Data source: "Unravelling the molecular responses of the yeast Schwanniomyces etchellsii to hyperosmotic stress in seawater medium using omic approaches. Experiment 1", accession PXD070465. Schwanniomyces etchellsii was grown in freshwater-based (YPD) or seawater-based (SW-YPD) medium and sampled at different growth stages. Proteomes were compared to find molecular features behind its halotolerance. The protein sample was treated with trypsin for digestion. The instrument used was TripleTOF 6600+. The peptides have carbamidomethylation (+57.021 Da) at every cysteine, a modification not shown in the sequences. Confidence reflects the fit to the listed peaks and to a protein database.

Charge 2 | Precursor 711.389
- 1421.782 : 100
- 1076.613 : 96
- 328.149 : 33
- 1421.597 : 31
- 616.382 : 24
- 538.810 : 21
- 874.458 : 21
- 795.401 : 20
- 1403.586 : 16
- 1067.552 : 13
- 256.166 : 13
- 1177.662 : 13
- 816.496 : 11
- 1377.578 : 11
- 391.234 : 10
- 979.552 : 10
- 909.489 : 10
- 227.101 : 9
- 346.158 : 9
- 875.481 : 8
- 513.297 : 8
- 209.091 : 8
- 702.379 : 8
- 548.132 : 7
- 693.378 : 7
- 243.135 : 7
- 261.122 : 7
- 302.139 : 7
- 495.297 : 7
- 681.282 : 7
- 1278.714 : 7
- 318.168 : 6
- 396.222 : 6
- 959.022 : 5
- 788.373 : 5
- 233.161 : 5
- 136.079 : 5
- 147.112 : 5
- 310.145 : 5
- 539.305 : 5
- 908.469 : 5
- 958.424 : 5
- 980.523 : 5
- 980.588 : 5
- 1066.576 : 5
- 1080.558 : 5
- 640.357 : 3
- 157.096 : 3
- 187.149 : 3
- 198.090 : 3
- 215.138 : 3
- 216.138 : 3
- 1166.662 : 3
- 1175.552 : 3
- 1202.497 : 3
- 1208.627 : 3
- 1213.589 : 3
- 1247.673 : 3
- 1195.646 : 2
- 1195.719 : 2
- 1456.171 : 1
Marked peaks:
m/z 136.079: imm. Y
m/z 147.112: y1
m/z 227.101: b2-H2O
m/z 261.122: internal-PY
m/z 318.168: a3
m/z 328.149: b3-H2O
m/z 346.158: b3
m/z 391.234: y3
m/z 538.810: y9++
m/z 616.382: y5
m/z 702.379: precursor-H2O++
m/z 788.373: b7-H2O
m/z 816.496: y7
m/z 979.552: y8
m/z 1076.613: y9
m/z 1177.662: y10
m/z 1278.714: y11
Suggested sequence: [Acetyl]-TTTPYSIPKPFK
Posterior probability: 0.99
Elemental formula: C68H104N14O19; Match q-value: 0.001; Precursor neutral mass: 1420.763 Da; Residues whose order the peaks leave open: S6-I7, P8-K9, P10-F11